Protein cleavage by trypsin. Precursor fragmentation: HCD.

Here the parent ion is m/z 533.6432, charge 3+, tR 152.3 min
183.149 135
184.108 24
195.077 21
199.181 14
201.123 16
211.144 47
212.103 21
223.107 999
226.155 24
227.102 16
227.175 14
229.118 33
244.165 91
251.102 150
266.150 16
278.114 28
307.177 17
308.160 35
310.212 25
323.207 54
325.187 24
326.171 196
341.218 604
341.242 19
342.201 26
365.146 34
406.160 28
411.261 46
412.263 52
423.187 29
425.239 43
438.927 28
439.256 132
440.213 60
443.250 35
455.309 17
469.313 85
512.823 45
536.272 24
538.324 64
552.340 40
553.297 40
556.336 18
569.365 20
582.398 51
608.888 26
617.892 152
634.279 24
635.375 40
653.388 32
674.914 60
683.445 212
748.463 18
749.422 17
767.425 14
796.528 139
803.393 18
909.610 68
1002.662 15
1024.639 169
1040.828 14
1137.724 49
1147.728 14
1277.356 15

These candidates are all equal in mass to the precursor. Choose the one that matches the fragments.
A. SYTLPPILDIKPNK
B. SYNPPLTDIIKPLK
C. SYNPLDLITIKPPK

Answer: C
Ion types: b and y; matched: 2 for A, 6 for B and 17 for C.

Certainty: 99%
Fragment ions: y(2) = 244.165, y(3) = 341.218, y(4) = 469.313, y(5) = 582.398, y(6) = 683.445, y(7) = 796.528, y(8) = 909.610, y(8)++ = 455.309, y(9) = 1024.639, y(9)++ = 512.823, y(10) = 1137.724, y(10)++ = 569.365, y(11)++ = 617.892, y(11)+++ = 412.263, y(12)++ = 674.914, b(2) = 251.102, b(3) = 365.146, b(7) = 803.393, y(2)-H2O = 226.155, y(3)-H2O = 323.207, y(11)-H2O++ = 608.888, a(2) = 223.107, int(PL-CO) = 183.149, int(NP-CO) = 184.108, int(LI-CO) = 199.181, int(LD-CO) = 201.123, int(PL) = 211.144, int(NP) = 212.103, int(LI) = 227.175, int(LD) = 229.118, int(YN) = 278.114, int(NPL) = 325.187, int(PLD) = 326.171, int(LDL) = 342.201, int(PLDL) = 439.256, int(NPLD) = 440.213, int(DLIT) = 443.250, int(PLDLI) = 552.340, int(PLDLIT) = 653.388